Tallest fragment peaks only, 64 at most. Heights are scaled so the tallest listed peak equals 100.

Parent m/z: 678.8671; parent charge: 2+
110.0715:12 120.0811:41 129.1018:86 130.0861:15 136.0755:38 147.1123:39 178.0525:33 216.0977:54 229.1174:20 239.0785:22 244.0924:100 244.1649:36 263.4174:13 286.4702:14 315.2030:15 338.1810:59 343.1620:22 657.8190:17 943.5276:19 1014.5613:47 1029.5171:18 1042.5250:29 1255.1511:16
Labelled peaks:
y1: 147.1123
y2: 244.1649
y3: 315.2030
y8: 943.5276
y9: 1014.5613
b2: 244.0924
b3: 343.1620
b9: 1042.5250
y1-H2O: 129.1018
y1-NH3: 130.0861
a2: 216.0977
internal EV: 229.1174
imm(F): 120.0811
Call: [Carbamidomethyl]-GEVAFLRPDAPK
ID confidence: uncertain, 45%
Also possible: GE[Carbamidomethyl]VAFLRPDAPK - outside chance, 30%; something else - outside chance, 25%
Measured neutral mass: 1355.720 Da

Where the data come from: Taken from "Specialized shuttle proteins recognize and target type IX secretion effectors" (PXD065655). Sample source (organism): Flavobacterium johnsoniae. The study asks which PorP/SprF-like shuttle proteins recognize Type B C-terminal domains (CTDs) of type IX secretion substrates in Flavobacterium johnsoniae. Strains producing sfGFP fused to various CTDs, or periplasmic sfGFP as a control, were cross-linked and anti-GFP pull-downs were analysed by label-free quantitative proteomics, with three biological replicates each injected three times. Sample details: strain: CJ1827 (streptomycin-resistant derivative of ATCC 17061); material: cell lysate; medium: Casitone Yeast Extract (CYE); extract: anti-GFP co-immunoprecipitation after DSSO cross-linking. Proteins were proteolysed with trypsin. Instrument | Q Exactive Plus. Charge deconvolution was applied to those fragments whose charge was readable.